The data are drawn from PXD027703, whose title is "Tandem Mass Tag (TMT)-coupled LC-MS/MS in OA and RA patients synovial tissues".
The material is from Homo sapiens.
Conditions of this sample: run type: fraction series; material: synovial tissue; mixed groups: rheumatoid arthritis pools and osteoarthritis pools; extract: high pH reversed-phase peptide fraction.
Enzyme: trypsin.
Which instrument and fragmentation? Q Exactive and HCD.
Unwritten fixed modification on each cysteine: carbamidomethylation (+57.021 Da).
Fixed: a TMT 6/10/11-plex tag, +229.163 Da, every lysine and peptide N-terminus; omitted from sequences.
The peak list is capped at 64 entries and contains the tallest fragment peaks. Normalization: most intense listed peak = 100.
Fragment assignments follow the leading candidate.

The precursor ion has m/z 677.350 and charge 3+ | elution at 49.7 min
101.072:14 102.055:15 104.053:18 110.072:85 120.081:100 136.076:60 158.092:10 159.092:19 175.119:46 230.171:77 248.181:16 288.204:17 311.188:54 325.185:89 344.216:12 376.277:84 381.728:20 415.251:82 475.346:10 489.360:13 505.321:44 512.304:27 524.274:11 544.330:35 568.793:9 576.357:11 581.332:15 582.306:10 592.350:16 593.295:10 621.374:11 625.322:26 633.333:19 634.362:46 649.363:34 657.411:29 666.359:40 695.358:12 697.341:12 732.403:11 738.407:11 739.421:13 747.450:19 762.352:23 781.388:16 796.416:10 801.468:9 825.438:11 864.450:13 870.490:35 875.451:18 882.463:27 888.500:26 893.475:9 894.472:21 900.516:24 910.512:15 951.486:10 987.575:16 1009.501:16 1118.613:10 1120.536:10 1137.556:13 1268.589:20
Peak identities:
175.119,y1 +R
666.359,y6
781.388,y7 +D
894.472,y8 +L
1009.501,y9 +D
1137.556,y10 +Q
1268.589,y11 +M
344.216,b1 +N
415.251,b2 +A
512.304,b3 +P
649.363,b4 +H
325.185,b4(2+)
381.728,b5(2+) +L
568.793,b8(2+) +MQD
158.092,y1-NH3
1120.536,y10-NH3
101.072,Q immonium
104.053,M immonium
110.072,H immonium
136.076,Y immonium
230.171,cleaved tag
First choice: NAPHLMQDLDTYLGGR
Reliability: near certain
Chemical formula: C85[13C]4H141N24[15N]O27S | Explained intensity: 43% | Backbone bonds with an ion: 11 of 15 | From protein: Hematopoietic prostaglandin D synthase (HPGDS, O60760) | Position in protein: 123-138 | Protein's organism: Homo sapiens | Peptide ends: one end was not made by the enzyme | Order not shown by the fragments: T11-G15